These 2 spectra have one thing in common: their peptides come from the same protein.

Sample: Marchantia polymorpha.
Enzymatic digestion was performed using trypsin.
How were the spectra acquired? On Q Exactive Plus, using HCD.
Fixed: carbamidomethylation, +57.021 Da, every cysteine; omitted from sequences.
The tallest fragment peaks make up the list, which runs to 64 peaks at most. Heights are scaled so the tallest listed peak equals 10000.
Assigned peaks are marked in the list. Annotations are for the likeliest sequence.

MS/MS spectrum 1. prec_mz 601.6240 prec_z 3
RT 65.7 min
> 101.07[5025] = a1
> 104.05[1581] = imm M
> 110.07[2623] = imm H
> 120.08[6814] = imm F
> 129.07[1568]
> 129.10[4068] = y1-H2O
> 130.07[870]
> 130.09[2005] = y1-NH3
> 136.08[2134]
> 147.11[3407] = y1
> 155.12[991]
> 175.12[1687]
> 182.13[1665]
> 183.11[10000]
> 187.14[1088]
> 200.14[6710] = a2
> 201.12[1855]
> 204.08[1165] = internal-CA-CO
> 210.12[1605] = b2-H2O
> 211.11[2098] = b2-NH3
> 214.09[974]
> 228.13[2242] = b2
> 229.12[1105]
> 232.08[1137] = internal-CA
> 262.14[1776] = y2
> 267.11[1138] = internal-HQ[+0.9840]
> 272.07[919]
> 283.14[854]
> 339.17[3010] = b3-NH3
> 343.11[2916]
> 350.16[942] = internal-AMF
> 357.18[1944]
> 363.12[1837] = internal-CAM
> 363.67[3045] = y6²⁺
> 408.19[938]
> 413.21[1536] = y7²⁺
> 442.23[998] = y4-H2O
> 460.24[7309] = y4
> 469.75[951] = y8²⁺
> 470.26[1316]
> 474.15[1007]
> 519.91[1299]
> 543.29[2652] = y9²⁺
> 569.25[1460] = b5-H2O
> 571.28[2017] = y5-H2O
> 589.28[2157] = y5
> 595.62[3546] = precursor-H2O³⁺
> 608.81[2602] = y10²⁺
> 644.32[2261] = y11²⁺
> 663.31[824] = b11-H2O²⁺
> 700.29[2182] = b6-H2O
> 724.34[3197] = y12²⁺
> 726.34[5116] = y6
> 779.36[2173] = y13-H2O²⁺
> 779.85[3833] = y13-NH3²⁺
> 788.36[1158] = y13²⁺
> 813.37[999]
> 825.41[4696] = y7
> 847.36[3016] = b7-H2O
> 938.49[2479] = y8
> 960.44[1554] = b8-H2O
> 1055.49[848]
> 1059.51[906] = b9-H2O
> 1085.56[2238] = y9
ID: QVQCAMFIVHQ[+0.9840]PTDK, very strong

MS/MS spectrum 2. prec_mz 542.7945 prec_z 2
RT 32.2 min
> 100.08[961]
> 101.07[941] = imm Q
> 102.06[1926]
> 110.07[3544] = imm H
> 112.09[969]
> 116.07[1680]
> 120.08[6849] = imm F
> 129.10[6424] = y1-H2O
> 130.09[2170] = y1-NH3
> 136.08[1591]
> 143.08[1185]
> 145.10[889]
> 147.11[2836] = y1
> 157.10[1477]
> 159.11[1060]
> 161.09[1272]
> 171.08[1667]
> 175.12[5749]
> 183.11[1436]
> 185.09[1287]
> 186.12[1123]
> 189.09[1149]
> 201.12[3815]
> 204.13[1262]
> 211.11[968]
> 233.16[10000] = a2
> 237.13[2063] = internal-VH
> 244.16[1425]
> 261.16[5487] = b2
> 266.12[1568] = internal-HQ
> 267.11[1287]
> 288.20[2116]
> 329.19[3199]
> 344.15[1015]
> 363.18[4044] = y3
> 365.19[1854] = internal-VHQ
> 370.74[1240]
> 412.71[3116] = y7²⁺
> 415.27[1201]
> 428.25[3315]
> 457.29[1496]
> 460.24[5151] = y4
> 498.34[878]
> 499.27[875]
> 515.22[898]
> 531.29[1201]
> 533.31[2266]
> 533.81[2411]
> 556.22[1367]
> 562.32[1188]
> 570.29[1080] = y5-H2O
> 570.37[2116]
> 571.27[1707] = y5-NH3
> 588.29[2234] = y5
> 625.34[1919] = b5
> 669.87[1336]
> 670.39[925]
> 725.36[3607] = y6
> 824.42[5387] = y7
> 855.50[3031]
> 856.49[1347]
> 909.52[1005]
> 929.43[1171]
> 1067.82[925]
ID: FIVHQPTDK, very strong

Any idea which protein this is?
Ribulose bisphosphate carboxylase small subunit, chloroplastic (RBCS, A0A176WD83).

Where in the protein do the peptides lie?
QVQCAMFIVHQPTDK (168-182), FIVHQPTDK (174-182).

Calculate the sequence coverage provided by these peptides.
15 of the 182 residues, or 8%.